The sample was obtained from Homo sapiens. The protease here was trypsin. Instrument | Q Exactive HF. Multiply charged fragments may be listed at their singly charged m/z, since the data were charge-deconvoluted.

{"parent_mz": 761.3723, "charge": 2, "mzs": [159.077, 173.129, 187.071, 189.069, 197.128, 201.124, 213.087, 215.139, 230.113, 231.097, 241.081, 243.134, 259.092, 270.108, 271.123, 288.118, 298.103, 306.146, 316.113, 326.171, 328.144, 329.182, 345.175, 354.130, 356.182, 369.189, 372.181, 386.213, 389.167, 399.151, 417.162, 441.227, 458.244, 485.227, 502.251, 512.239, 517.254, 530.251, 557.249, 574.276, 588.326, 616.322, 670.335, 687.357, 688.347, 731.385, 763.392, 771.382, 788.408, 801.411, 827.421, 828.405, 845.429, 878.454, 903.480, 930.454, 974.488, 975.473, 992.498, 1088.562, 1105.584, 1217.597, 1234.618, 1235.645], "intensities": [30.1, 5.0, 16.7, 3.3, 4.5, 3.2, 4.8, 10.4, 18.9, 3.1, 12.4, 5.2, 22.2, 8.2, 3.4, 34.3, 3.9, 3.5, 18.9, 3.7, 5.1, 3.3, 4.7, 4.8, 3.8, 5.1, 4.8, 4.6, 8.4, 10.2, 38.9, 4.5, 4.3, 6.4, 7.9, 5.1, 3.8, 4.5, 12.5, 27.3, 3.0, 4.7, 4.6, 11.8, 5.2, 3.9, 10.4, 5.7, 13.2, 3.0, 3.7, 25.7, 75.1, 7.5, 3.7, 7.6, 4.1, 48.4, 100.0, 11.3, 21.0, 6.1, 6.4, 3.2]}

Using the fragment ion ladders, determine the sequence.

Precursor m/z 761.3723, charge 2+, neutral mass 1520.730 Da.

The y-ion series, read from the C-terminus, with a start of 19.018 (water plus a proton):
y2 230.113: +211.095 = maybe N + P; order not shown
y3 386.213: +156.100 = R
y4 517.254: +131.041 = M
y5 574.276: +57.022 = G
y6 687.357: +113.081 = L/I
y7 788.408: +101.051 = T
y8 845.429: +57.021 = G
y9 992.498: +147.069 = F
y10 1105.584: +113.086 = L/I
y11 1234.618: +129.034 = E
Subtract the last y ion from the whole peptide (MH+): 287.12 = maybe T + W; order not shown

Reading the b ions from the N-terminus, with a proton (1.007) as the start:
b2 159.077: +158.070 = maybe A + S, or G + T; order not shown
b3 288.118: +129.041 = E
b4 417.162: +129.044 = E
b5 530.251: +113.089 = L/I

That gives [gap 158.070]EELFGTLGMR[gap 211.095]; these steps do not settle the rest. Read L as L or I.

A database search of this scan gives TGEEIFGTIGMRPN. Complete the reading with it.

- TG: calculated 158.069, observed 158.070
- PN: calculated 211.096, observed 211.095
Total: 1520.729 Da calculated, 1520.730 Da from the precursor.

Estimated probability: 99%
What each peak is: 992.498 -> y9 | 845.429 -> y8 | 975.473 -> y9-NH3 | 417.162 -> b4 | 288.118 -> b3 | 159.077 -> b2 | 574.276 -> y5 | 828.405 -> y8-NH3 | 259.092 -> EE internal | 1105.584 -> y10 | 230.113 -> y2 | 316.113 -> GEE internal | 187.071 -> GE internal | 788.408 -> y7 | 557.249 -> y5-NH3 | 241.081 -> EE-H2O internal | 687.357 -> y6 | 1088.562 -> y10-NH3 | 215.139 -> TI internal | 399.151 -> b4-H2O | 389.167 -> a4 | 270.108 -> b3-H2O | 502.251 -> a5 | 930.454 -> b9-H2O | 1234.618 -> y11 | 1217.597 -> y11-NH3 | 771.382 -> y7-NH3 | 243.134 -> EI internal | 369.189 -> y3-NH3 | 512.239 -> b5-H2O | 213.087 -> y2-NH3 | 670.335 -> y6-NH3 | 386.213 -> y3 | 197.128 -> TI-H2O internal | 530.251 -> b5 | 974.488 -> y9-H2O | 298.103 -> GEE-H2O internal | 517.254 -> y4 | 827.421 -> y8-H2O | 306.146 -> FGT internal | 189.069 -> GM internal | 329.182 -> GTIG internal | 231.097 -> EE-CO internal